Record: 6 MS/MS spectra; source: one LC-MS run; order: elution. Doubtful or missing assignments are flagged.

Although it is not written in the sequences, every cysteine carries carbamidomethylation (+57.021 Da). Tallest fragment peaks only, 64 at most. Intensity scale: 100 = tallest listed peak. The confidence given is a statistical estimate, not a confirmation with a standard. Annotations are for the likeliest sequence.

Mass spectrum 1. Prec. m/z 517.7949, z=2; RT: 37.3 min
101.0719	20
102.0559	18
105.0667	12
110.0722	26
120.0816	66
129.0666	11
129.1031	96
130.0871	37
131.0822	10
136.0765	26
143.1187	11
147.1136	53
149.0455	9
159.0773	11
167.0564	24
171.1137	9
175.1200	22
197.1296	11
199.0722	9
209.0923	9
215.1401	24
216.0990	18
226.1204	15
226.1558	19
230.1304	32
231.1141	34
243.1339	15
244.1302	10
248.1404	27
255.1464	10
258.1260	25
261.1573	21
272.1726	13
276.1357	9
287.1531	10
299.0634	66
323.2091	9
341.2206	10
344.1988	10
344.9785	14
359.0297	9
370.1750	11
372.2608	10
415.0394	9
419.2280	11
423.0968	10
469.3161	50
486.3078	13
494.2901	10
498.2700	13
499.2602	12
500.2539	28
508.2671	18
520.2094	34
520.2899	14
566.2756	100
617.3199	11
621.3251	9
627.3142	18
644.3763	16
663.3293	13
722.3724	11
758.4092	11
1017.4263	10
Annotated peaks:
- 147.1136: y1 +K
- 372.2608: y3 +PK
- 469.3161: y4 +P
- 566.2756: b4
- 663.3293: b5 +P
- 129.1031: y1-H2O
- 130.0871: y1-NH3
- 287.1531: b2-NH3
- 323.2091: int. PPK
- 120.0816: F immonium
Likeliest peptide: FRFDPPKK (55%)

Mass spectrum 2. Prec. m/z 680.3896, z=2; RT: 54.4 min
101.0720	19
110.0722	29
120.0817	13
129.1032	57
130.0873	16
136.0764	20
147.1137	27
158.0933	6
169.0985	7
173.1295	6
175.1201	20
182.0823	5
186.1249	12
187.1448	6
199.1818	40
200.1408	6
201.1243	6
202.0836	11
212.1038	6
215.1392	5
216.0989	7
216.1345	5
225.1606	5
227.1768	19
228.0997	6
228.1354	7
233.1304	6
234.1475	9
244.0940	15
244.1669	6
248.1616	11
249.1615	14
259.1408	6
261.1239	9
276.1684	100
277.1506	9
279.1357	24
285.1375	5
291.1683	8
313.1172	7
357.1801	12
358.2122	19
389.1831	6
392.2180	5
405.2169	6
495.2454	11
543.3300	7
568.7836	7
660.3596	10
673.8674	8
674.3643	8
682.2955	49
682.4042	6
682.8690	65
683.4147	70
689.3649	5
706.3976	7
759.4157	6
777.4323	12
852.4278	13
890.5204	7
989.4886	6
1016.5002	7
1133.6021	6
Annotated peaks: none made
Likeliest peptide: none found

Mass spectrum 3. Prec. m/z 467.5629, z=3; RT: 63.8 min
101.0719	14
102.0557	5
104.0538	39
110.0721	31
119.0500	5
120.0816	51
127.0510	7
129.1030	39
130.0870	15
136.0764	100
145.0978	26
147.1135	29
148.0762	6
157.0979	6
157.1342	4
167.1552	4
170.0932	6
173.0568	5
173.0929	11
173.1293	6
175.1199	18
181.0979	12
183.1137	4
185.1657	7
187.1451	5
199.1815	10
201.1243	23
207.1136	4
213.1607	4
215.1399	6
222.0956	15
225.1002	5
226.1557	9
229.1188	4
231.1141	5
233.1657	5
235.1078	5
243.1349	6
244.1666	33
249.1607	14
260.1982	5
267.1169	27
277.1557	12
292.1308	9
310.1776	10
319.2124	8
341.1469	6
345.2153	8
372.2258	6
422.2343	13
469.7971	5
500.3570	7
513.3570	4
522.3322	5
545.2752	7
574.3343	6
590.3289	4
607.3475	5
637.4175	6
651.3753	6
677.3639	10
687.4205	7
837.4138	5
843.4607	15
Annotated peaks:
- 147.1135: y1 +K
- 244.1666: y2 +P
- 345.2153: y3 +T
- 607.3475: y5 +YV
- 129.1030: y1-H2O
- 130.0870: y1-NH3
- 226.1557: y2-H2O
- 590.3289: y5-NH3
- 545.2752: y9-NH3²⁺
- 267.1169: a2
- 173.1293: int. VT-CO
- 183.1137: int. VT-H2O
- 201.1243: int. VT
- 207.1136: int. FS-CO
- 225.1002: int. SH
- 235.1078: int. FS
- 292.1308: int. YQ
- 101.0719: Q immonium
- 104.0538: M immonium
- 110.0721: H immonium
- 120.0816: F immonium
- 136.0764: Y immonium
Likeliest peptide: MYQFSHYVTPK (75%)

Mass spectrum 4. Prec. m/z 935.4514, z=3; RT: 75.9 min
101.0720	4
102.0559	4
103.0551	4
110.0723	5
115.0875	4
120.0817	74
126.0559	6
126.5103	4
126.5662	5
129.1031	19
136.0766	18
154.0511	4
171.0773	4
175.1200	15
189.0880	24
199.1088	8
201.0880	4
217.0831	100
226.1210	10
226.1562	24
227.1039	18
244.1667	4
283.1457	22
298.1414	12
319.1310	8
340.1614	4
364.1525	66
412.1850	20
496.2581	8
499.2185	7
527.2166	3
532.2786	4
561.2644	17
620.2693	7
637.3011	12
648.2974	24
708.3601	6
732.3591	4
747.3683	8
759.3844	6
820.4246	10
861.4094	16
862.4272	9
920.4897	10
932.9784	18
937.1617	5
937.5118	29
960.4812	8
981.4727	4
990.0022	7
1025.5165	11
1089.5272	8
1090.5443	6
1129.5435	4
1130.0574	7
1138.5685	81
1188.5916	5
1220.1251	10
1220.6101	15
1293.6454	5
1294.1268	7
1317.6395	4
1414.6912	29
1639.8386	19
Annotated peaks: none made
Likeliest peptide: no confident match
Several fragments fit a peptide of similar m/z: SEFYPEANPQPKPEVEVNVSPSSDR/3 at m/z 934.78, with y1 175.1200, b2 217.0831, b3 364.1525, b4 527.2166, y5 561.2644, y6 648.2974, y7 747.3683, y8 861.4094, y9 960.4812, y11 1188.5916, y15 1639.8386

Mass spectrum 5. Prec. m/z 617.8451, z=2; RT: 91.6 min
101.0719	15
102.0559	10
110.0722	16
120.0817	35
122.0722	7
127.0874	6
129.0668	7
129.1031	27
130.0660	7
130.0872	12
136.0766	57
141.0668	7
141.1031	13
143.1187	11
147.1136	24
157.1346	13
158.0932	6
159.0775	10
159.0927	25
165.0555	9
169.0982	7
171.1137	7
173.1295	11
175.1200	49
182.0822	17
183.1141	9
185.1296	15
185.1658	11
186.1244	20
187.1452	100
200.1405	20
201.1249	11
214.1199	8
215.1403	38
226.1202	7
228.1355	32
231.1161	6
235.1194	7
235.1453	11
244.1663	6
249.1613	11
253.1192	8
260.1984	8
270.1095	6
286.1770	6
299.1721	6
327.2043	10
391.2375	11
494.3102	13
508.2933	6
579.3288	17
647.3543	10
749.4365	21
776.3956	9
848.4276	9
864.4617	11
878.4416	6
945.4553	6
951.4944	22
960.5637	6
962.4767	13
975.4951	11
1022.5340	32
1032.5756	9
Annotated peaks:
- 147.1136: y1 +K
- 260.1984: y2 +L
- 201.1249: b2 +TV
- 878.4416: b8
- 975.4951: b9 +P
- 129.1031: y1-H2O
- 130.0872: y1-NH3
- 183.1141: b2-H2O
- 173.1295: a2
- 110.0722: H immonium
Likeliest peptide: TVHLPNDTPLK (35%)

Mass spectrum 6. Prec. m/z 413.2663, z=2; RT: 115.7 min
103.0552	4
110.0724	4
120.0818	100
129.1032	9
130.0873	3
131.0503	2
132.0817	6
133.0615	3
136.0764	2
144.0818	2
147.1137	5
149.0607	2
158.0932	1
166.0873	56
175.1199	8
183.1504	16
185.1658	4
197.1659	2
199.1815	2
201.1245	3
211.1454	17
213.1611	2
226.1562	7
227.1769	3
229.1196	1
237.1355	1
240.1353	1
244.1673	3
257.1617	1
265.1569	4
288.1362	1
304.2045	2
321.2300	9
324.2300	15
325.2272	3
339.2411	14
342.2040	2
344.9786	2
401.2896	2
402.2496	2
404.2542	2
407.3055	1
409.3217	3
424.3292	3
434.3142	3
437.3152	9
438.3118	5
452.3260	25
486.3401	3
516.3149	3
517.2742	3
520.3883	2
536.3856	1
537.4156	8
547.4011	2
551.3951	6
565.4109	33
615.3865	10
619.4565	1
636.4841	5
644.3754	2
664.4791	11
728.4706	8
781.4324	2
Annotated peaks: none made
Likeliest peptide: no peptide assigned

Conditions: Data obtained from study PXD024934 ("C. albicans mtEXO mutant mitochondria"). Sample origin: Candida albicans. Experimental condition: material: isolated mitochondria; extract: FASP trypsin digest. Proteins were subjected to digestion with trypsin. MS2 spectra: HCD, acquired on LTQ Orbitrap Elite.